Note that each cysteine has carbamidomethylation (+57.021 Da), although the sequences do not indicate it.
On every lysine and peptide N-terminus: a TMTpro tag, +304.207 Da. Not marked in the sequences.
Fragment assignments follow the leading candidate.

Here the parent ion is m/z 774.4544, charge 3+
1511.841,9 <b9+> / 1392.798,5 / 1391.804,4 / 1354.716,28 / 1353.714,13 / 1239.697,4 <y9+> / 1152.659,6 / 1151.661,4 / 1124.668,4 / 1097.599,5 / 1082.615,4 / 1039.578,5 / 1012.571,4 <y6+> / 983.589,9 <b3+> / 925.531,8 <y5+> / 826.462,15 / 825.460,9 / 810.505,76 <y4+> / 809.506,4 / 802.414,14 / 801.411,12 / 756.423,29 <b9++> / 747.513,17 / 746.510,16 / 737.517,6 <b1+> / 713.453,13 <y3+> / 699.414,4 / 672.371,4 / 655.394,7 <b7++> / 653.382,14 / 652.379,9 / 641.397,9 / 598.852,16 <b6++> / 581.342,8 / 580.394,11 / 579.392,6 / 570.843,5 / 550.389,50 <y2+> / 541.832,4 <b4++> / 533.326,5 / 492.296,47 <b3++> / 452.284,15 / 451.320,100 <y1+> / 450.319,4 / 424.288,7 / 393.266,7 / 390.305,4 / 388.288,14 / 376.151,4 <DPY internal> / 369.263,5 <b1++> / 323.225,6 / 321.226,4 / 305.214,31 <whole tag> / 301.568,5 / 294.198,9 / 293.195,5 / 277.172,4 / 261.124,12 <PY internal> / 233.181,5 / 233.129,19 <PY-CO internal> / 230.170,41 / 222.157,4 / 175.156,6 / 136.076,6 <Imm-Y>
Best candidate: KMDVGGLSDPYVK (secure)
Monoisotopic mass: 2320.3282 Da; Precursor mass error: +5.7 ppm; Bond coverage: 10 of 12; Precursor neutral mass: 2320.341 Da; Order not fixed by the main ion series: M2-D3

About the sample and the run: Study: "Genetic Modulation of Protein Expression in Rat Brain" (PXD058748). Taxon: Rattus norvegicus. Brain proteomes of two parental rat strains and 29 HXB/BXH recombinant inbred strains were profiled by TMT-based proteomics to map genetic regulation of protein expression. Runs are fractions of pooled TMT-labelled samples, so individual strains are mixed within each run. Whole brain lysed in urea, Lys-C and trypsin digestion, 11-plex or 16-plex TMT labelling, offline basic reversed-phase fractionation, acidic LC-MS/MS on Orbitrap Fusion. Sample details: material: whole brain. Cleaved with trypsin. The instrument was Orbitrap Fusion, and the fragmentation method was HCD.